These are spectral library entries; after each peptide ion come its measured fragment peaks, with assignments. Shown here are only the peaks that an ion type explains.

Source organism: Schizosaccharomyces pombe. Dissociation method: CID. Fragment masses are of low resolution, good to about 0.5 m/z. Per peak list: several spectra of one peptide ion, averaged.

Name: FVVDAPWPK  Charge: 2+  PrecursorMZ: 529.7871
(219.20) 206 a2
(244.20) 57 y2
(247.20) 230 b2
(346.10) 49 b3
(461.30) 41 b4
(514.20) 35 b5-H2O
(520.70) 214 p-H2O^2+
(598.30) 95 y5
(599.30) 31 y5 isotope
(713.30) 218 y6
(714.30) 53 y6 isotope
(812.40) 1000 y7
(813.50) 203 y7 isotope
(815.50) 51 b7
Certainty: very strong

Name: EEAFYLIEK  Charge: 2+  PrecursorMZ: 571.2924
(276.20) 68 y2
(312.20) 83 b3-H2O
(389.20) 131 y3
(459.10) 420 b4-H2O
(460.10) 36 b4-H2O isotope
(502.40) 500 y4
(503.40) 45 y4 isotope
(622.20) 309 b5-H2O
(623.20) 49 b5-H2O isotope
(665.40) 1000 y5
(666.60) 90 y5 isotope
(735.40) 109 b6-H2O
(812.40) 104 y6
(848.40) 113 b7-H2O
(849.60) 50 b7-H2O isotope
(883.40) 102 y7
(977.40) 51 b8-H2O
Certainty: very strong